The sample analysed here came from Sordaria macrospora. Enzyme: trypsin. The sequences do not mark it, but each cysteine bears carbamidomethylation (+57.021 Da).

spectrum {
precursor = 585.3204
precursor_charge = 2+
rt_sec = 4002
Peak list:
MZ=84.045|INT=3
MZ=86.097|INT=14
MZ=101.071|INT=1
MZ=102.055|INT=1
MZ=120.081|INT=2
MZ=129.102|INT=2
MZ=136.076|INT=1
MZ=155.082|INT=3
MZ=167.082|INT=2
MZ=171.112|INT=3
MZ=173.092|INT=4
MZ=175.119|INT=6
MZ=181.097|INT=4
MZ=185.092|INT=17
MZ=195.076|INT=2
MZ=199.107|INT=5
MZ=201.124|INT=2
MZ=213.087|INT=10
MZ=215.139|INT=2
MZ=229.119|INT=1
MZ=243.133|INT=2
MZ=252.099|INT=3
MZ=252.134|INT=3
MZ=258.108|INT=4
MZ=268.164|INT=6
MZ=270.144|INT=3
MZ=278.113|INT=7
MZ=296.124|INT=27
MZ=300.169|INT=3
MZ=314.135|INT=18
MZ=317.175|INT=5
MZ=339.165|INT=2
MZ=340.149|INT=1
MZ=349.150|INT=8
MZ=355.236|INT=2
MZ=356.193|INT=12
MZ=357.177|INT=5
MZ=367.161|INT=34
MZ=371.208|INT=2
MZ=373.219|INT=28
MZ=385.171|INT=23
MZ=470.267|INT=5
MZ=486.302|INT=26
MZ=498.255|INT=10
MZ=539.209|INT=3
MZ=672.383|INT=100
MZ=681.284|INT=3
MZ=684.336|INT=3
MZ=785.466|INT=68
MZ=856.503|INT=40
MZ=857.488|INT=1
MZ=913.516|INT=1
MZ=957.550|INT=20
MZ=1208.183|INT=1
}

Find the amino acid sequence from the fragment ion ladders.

From precursor m/z 585.3204 and charge 2+, the neutral mass comes to 1168.626 Da.

y series, C-terminal residue first, counted from water plus a proton (19.018):
y1 175.119: +156.101 = R
y3 373.219: +198.100 = a gap, perhaps P + T
y4 486.302: +113.083 = L/I
y5 672.383: +186.081 = W
y6 785.466: +113.083 = L/I
y7 856.503: +71.037 = A
y8 957.550: +101.047 = T
Last y -> MH+ (whole peptide): 212.08 = a gap, perhaps D + P

The b series is read from the N-terminus and starts from a proton (1.007):
b2 213.087: +212.080 = a gap, perhaps D + P
b3 314.135: +101.048 = T
b4 385.171: +71.036 = A
b5 498.255: +113.084 = L/I
b6 684.336: +186.081 = W

Reading, N- to C-terminus: [gap 212.080]TALWL[gap 198.100]R (unresolved stretches are given as masses). L = Leu or Ile.

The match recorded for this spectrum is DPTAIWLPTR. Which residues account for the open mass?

212.080: DP, 212.080 by calculation
198.100: PT, 198.100 by calculation
Peptide mass: 1168.624 Da (calculated).

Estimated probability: 99%
Interpreted peaks:
86.097: L/I immonium
155.082: internal TA-H2O
171.112: internal PT-CO
173.092: internal TA
175.119: y(1)
181.097: internal PT-H2O
185.092: a(2)
195.076: b(2)-H2O
199.107: internal PT
213.087: b(2)
252.134: internal PTA-H2O
270.144: internal PTA
296.124: b(3)-H2O
300.169: internal IW
314.135: b(3)
356.193: y(3)-NH3
357.177: a(4)
367.161: b(4)-H2O
371.208: internal AIW
373.219: y(3)
385.171: b(4)
486.302: y(4)
498.255: b(5)
672.383: y(5)
684.336: b(6)
785.466: y(6)
856.503: y(7)
957.550: y(8)